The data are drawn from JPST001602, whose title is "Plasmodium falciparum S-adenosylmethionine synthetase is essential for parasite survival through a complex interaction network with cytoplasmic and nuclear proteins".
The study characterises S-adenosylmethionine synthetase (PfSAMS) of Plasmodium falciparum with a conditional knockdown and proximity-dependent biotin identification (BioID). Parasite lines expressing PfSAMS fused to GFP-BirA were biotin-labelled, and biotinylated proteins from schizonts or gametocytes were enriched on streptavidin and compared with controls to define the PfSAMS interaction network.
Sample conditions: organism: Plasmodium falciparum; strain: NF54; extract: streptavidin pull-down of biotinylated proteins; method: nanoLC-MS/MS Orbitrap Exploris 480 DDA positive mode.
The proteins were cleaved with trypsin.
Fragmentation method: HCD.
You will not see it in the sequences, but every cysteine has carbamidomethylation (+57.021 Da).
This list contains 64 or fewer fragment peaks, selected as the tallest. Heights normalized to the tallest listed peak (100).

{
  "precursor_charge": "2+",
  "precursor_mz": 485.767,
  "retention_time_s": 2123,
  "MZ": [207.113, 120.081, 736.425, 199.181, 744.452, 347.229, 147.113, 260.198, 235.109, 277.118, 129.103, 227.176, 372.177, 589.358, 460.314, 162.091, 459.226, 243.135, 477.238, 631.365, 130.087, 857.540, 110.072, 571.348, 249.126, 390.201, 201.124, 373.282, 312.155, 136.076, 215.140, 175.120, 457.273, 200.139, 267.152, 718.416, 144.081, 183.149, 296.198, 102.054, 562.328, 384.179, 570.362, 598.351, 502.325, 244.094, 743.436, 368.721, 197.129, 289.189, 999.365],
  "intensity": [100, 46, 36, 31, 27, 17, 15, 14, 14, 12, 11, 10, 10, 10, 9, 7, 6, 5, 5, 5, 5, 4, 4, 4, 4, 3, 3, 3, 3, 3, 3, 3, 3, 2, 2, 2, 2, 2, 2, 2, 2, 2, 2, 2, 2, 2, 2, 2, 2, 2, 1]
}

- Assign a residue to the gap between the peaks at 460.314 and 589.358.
  Between the peaks lies a gap of 129.044, matching glutamate (E), for which the residue mass is 129.043.

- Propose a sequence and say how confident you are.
    SFFEISLK [99%]

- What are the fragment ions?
  y1+ 147.113, y2+ 260.198, y3+ 347.229, y4+ 460.314, y5+ 589.358, y6+ 736.425, y6++ 368.721, b2+ 235.109, y1-H2O+ 129.103, y1-NH3+ 130.087, y5-H2O+ 571.348, y6-H2O+ 718.416, a2+ 207.113, internal IS 201.124, internal EI-CO 215.140, internal EI 243.135, internal FE-CO 249.126, internal FE 277.118, internal FEI 390.201, internal FEIS 477.238, immonium E 102.054, immonium F 120.081
Further peaks fit a co-eluting peptide: LIIEEIIK (2+), giving b2+ 227.176, y3+ 373.282, y4+ 502.325, b5+ 598.351, y5+ 631.365, y6+ 744.452, y7+ 857.540